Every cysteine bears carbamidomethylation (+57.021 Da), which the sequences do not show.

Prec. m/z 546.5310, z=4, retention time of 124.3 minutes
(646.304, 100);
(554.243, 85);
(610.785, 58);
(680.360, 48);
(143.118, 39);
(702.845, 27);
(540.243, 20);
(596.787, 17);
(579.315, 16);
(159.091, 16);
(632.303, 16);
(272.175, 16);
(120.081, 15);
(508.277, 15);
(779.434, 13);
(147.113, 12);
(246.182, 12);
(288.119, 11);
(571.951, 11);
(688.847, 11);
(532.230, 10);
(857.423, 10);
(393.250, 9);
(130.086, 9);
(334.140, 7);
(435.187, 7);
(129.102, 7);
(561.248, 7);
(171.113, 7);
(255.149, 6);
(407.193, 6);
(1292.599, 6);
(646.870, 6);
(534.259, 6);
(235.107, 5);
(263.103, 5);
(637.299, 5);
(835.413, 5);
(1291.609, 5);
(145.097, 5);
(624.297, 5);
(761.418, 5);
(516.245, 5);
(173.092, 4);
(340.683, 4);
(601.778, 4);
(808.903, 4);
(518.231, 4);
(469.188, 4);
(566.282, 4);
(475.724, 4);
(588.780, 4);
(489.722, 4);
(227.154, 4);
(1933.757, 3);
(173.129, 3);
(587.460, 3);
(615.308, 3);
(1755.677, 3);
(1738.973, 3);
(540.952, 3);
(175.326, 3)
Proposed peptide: AVWLPGSQTELAIVTADFVK + a calcium ion in place of two protons (+37.947 Da) (site open)
Probability: 90%
Next best: none found
Measured neutral mass: 2182.095 Da
Peak assignments: 147.113 (y1+), 246.182 (y2+), 393.250 (y3+), 508.277 (y4+), 579.315 (y5+), 680.360 (y6+), 340.683 (y6++), 779.434 (y7+), 808.903 (y15++), 857.423 (y16++), 171.113 (b2+), 1291.609 (b12+), 129.102 (y1-H2O+), 130.086 (y1-NH3+), 761.418 (y7-H2O+), 143.118 (a2+), 288.119 (int(TAD)), 334.140 (int(ADF)), 435.187 (int(TADF)), 120.081 (imm. F), 159.091 (imm. W)

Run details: enzyme=trypsin. Instrument and fragmentation method: Orbitrap Exploris 480, HCD.